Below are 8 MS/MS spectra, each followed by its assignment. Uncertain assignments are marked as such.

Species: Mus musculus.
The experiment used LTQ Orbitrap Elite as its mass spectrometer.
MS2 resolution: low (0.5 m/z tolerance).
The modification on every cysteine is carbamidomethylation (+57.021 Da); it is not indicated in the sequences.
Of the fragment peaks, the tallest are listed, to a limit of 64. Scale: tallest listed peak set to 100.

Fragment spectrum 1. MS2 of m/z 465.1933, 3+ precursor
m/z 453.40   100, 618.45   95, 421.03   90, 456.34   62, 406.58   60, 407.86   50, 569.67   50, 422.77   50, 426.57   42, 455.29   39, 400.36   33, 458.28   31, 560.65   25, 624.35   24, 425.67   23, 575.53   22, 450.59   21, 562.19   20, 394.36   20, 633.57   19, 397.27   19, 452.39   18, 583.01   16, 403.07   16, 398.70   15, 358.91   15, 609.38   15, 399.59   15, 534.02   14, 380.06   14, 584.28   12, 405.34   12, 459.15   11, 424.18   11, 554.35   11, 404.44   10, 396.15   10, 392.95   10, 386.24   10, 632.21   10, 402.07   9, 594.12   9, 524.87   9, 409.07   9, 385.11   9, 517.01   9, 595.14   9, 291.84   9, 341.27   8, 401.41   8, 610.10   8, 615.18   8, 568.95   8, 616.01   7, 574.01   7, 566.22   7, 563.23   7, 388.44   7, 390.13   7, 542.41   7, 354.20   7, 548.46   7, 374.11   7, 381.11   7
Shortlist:
- TS[Phospho]S[Phospho]PEVQETKK | 45%
- T[Phospho]SS[Phospho]PEVQETKK | 30%
The fragments leave the site open.
Assigned peaks (best match):
m/z 453.40   100 [?], 618.45   95 [?], 421.03   90 [?], 456.34   62 [?], 406.58   60 [?], 407.86   50 [?], 569.67   50 [?], 422.77   50 [?], 426.57   42 [?], 455.29   39 [?], 400.36   33 [?], 458.28   31 [?], 560.65   25 [?], 624.35   24 [b10^2+], 425.67   23 [?], 575.53   22 [?], 450.59   21 [?], 562.19   20 [?], 394.36   20 [?], 633.57   19 [?], 397.27   19 [?], 452.39   18 [?], 583.01   16 [?], 403.07   16 [?], 398.70   15 [?], 358.91   15 [?], 609.38   15 [?], 399.59   15 [?], 534.02   14 [?], 380.06   14 [?], 584.28   12 [?], 405.34   12 [?], 459.15   11 [?], 424.18   11 [?], 554.35   11 [?], 404.44   10 [?], 396.15   10 [?], 392.95   10 [?], 386.24   10 [?], 632.21   10 [?], 402.07   9 [?], 594.12   9 [?], 524.87   9 [?], 409.07   9 [?], 385.11   9 [?], 517.01   9 [?], 595.14   9 [?], 291.84   9 [?], 341.27   8 [?], 401.41   8 [?], 610.10   8 [?], 615.18   8 [?], 568.95   8 [?], 616.01   7 [?], 574.01   7 [?], 566.22   7 [?], 563.23   7 [?], 388.44   7 [?], 390.13   7 [?], 542.41   7 [?], 354.20   7 [?], 548.46   7 [?], 374.11   7 [?], 381.11   7 [?]

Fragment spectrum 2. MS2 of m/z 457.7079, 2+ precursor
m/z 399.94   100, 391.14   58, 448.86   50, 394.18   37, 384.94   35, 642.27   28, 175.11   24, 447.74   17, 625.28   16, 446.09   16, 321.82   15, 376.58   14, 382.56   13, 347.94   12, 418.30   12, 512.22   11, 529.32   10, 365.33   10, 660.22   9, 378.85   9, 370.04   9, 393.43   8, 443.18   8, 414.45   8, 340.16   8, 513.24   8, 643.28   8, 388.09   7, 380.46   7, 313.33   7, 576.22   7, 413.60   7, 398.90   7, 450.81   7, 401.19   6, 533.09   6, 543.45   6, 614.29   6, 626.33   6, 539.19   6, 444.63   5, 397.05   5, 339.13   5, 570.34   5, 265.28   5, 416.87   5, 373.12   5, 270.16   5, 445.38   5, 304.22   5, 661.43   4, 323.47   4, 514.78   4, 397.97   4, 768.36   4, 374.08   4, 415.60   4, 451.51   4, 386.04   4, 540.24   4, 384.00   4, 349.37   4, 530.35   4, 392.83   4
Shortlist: no reliable match

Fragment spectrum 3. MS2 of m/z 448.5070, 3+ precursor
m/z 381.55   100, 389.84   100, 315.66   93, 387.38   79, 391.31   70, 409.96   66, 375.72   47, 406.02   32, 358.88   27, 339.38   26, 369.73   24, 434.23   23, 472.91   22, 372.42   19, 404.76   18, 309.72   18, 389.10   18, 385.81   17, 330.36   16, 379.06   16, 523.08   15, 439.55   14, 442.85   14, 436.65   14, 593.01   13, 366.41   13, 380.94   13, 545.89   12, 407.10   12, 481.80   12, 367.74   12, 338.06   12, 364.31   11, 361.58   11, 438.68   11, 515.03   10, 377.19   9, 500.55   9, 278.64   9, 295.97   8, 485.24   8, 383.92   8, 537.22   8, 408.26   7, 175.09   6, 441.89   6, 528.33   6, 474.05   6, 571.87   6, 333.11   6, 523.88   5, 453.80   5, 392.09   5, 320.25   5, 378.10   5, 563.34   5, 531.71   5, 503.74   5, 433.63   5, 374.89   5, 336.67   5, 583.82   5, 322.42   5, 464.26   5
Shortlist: not identified

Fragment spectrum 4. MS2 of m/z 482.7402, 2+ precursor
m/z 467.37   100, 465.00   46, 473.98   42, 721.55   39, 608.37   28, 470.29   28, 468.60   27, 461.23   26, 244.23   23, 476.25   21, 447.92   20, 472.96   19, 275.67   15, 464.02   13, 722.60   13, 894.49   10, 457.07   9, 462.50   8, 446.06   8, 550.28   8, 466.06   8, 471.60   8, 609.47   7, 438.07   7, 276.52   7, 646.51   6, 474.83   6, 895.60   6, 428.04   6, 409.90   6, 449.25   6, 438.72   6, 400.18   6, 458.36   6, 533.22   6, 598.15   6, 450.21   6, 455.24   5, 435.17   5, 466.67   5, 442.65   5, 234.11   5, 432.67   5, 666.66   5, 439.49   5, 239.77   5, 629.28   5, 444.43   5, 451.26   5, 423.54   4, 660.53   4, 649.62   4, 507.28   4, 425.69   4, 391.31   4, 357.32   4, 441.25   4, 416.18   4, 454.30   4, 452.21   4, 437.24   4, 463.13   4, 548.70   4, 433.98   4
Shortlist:
- ELS[Phospho]TPIPK | 60%
- ELST[Phospho]PIPK | 10%
- DQITCISK | 10%
Assigned peaks (best match):
m/z 467.37   100 [?], 465.00   46 [?], 473.98   42 [precursor-H2O^2+], 721.55   39 [b6], 608.37   28 [b5], 470.29   28 [?], 468.60   27 [?], 461.23   26 [?], 244.23   23 [y2], 476.25   21 [?], 447.92   20 [?], 472.96   19 [?], 275.67   15 [?], 464.02   13 [?], 722.60   13 [?], 894.49   10 [?], 457.07   9 [?], 462.50   8 [?], 446.06   8 [?], 550.28   8 [?], 466.06   8 [?], 471.60   8 [?], 609.47   7 [b5 M+1], 438.07   7 [?], 276.52   7 [?], 646.51   6 [?], 474.83   6 [?], 895.60   6 [?], 428.04   6 [?], 409.90   6 [?], 449.25   6 [?], 438.72   6 [?], 400.18   6 [?], 458.36   6 [?], 533.22   6 [?], 598.15   6 [?], 450.21   6 [?], 455.24   5 [?], 435.17   5 [?], 466.67   5 [?], 442.65   5 [?], 234.11   5 [?], 432.67   5 [?], 666.66   5 [?], 439.49   5 [?], 239.77   5 [?], 629.28   5 [?], 444.43   5 [?], 451.26   5 [?], 423.54   4 [?], 660.53   4 [?], 649.62   4 [?], 507.28   4 [?], 425.69   4 [?], 391.31   4 [?], 357.32   4 [y3], 441.25   4 [?], 416.18   4 [?], 454.30   4 [?], 452.21   4 [?], 437.24   4 [?], 463.13   4 [?], 548.70   4 [?], 433.98   4 [?]

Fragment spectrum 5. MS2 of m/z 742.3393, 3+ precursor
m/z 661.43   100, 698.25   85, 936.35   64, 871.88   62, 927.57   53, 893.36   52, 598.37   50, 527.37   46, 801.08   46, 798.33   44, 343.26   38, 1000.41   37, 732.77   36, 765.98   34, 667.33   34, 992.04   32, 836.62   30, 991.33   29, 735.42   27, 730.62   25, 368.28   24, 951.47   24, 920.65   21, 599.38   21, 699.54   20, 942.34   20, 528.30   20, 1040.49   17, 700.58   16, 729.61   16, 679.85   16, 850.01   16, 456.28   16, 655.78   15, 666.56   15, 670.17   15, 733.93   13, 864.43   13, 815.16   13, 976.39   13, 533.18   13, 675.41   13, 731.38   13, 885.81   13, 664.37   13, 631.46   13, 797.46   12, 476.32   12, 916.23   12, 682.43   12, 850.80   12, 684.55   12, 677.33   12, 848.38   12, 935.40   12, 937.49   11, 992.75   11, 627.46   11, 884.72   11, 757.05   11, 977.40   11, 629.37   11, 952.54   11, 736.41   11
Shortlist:
- KQEFMSDT[Phospho]NLSEHAAIPAR | 60%
- KQEFMS[Phospho]DTNLSEHAAIPAR | 30%
- KQEFMSDTNLS[Phospho]EHAAIPAR | 5%
The fragments leave the site open.
Assigned peaks (best match):
m/z 661.43   100 [?], 698.25   85 [?], 936.35   64 [?], 871.88   62 [?], 927.57   53 [?], 893.36   52 [?], 598.37   50 [y6], 527.37   46 [y5], 801.08   46 [b14-H3PO4^2+], 798.33   44 [?], 343.26   38 [y3], 1000.41   37 [?], 732.77   36 [?], 765.98   34 [?], 667.33   34 [?], 992.04   32 [?], 836.62   30 [b15-H3PO4^2+], 991.33   29 [?], 735.42   27 [y7], 730.62   25 [?], 368.28   24 [y7^2+ or b3-H2O], 951.47   24 [y9], 920.65   21 [y16^2+], 599.38   21 [y6 M+1], 699.54   20 [?], 942.34   20 [?], 528.30   20 [y5 M+1], 1040.49   17 [?], 700.58   16 [?], 729.61   16 [?], 679.85   16 [?], 850.01   16 [b14^2+], 456.28   16 [y4], 655.78   15 [?], 666.56   15 [?], 670.17   15 [?], 733.93   13 [?], 864.43   13 [y8], 815.16   13 [?], 976.39   13 [?], 533.18   13 [b4 or y10^2+], 675.41   13 [?], 731.38   13 [?], 885.81   13 [?], 664.37   13 [b5], 631.46   13 [y12-H3PO4^2+], 797.46   12 [?], 476.32   12 [y9^2+], 916.23   12 [?], 682.43   12 [?], 850.80   12 [?], 684.55   12 [?], 677.33   12 [?], 848.38   12 [b7-H2O], 935.40   12 [?], 937.49   11 [?], 992.75   11 [?], 627.46   11 [?], 884.72   11 [?], 757.05   11 [?], 977.40   11 [?], 629.37   11 [?], 952.54   11 [y9 M+1], 736.41   11 [y7 M+1]

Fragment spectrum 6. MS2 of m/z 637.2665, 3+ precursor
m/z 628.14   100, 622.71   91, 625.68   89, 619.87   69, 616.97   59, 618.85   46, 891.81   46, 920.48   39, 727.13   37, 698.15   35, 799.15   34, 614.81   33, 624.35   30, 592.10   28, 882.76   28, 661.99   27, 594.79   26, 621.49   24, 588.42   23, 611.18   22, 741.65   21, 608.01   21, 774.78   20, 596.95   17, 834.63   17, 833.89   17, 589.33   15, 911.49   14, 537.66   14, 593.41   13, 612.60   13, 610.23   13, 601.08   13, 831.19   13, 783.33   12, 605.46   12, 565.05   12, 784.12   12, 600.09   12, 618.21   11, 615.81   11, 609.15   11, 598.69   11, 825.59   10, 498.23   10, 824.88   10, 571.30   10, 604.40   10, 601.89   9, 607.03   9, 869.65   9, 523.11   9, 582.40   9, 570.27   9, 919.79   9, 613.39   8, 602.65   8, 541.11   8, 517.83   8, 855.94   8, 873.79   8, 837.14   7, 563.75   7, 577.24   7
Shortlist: unidentified

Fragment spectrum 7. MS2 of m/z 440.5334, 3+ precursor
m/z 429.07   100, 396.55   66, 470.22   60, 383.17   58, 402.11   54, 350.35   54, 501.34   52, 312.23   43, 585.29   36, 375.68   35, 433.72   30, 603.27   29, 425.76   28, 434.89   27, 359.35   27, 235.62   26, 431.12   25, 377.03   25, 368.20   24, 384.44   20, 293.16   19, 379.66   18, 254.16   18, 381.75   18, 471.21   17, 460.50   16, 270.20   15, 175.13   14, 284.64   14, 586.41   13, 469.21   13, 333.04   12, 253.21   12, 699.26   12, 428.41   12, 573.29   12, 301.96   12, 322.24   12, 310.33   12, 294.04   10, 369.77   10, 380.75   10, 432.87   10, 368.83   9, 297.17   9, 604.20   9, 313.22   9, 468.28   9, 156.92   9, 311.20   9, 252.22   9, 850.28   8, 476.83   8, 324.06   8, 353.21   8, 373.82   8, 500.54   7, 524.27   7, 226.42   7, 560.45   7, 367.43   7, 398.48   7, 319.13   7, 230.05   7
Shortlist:
- LRS[Phospho]PSNDSAHR | 55%
- LRSPS[Phospho]NDSAHR | 45%
The fragments leave the site open.
Assigned peaks (best match):
m/z 429.07   100 [?], 396.55   66 [?], 470.22   60 [y4], 383.17   58 [y3], 402.11   54 [?], 350.35   54 [y6^2+], 501.34   52 [?], 312.23   43 [y2], 585.29   36 [y5], 375.68   35 [?], 433.72   30 [?], 603.27   29 [?], 425.76   28 [b7^2+], 434.89   27 [?], 359.35   27 [?], 235.62   26 [?], 431.12   25 [?], 377.03   25 [?], 368.20   24 [b6^2+], 384.44   20 [?], 293.16   19 [y5^2+], 379.66   18 [?], 254.16   18 [?], 381.75   18 [?], 471.21   17 [y4 M+1], 460.50   16 [?], 270.20   15 [b2], 175.13   14 [y1], 284.64   14 [?], 586.41   13 [y5 M+1], 469.21   13 [b8^2+], 333.04   12 [?], 253.21   12 [b2-NH3], 699.26   12 [y6], 428.41   12 [?], 573.29   12 [b10^2+], 301.96   12 [?], 322.24   12 [?], 310.33   12 [?], 294.04   10 [?], 369.77   10 [?], 380.75   10 [?], 432.87   10 [?], 368.83   9 [?], 297.17   9 [?], 604.20   9 [?], 313.22   9 [?], 468.28   9 [?], 156.92   9 [?], 311.20   9 [?], 252.22   9 [b2-H2O], 850.28   8 [b7], 476.83   8 [y9-H3PO4^2+], 324.06   8 [?], 353.21   8 [?], 373.82   8 [?], 500.54   7 [?], 524.27   7 [b10-H3PO4^2+], 226.42   7 [?], 560.45   7 [?], 367.43   7 [?], 398.48   7 [?], 319.13   7 [b6-H3PO4^2+], 230.05   7 [?]

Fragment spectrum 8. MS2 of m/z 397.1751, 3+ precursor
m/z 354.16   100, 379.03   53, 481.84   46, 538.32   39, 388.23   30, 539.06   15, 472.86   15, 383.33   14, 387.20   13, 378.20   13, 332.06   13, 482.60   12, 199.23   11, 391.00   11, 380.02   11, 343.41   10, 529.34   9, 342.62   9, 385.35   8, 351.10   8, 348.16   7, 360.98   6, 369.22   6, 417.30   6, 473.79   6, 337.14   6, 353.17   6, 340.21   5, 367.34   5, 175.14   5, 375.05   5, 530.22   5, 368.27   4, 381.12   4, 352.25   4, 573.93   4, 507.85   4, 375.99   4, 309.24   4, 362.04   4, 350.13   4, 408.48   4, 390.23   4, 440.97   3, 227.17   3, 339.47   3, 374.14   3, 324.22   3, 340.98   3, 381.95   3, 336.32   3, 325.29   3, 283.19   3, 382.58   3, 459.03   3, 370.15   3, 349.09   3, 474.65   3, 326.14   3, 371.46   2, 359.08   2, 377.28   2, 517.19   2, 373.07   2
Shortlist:
- GPGAAAGQHS[Phospho]TR | 65%
- GPGAAAGQHST[Phospho]R | 25%
The fragments leave the site open.
Assigned peaks (best match):
m/z 354.16   100 [b5], 379.03   53 [?], 481.84   46 [?], 538.32   39 [?], 388.23   30 [?], 539.06   15 [?], 472.86   15 [?], 383.33   14 [y6^2+], 387.20   13 [?], 378.20   13 [?], 332.06   13 [?], 482.60   12 [?], 199.23   11 [?], 391.00   11 [?], 380.02   11 [?], 343.41   10 [?], 529.34   9 [?], 342.62   9 [?], 385.35   8 [?], 351.10   8 [?], 348.16   7 [?], 360.98   6 [?], 369.22   6 [?], 417.30   6 [?], 473.79   6 [?], 337.14   6 [?], 353.17   6 [?], 340.21   5 [?], 367.34   5 [?], 175.14   5 [y1], 375.05   5 [?], 530.22   5 [?], 368.27   4 [?], 381.12   4 [?], 352.25   4 [?], 573.93   4 [?], 507.85   4 [?], 375.99   4 [?], 309.24   4 [?], 362.04   4 [?], 350.13   4 [?], 408.48   4 [?], 390.23   4 [?], 440.97   3 [?], 227.17   3 [?], 339.47   3 [?], 374.14   3 [?], 324.22   3 [?], 340.98   3 [?], 381.95   3 [?], 336.32   3 [?], 325.29   3 [?], 283.19   3 [b4], 382.58   3 [?], 459.03   3 [?], 370.15   3 [?], 349.09   3 [?], 474.65   3 [?], 326.14   3 [?], 371.46   2 [?], 359.08   2 [?], 377.28   2 [?], 517.19   2 [?], 373.07   2 [?]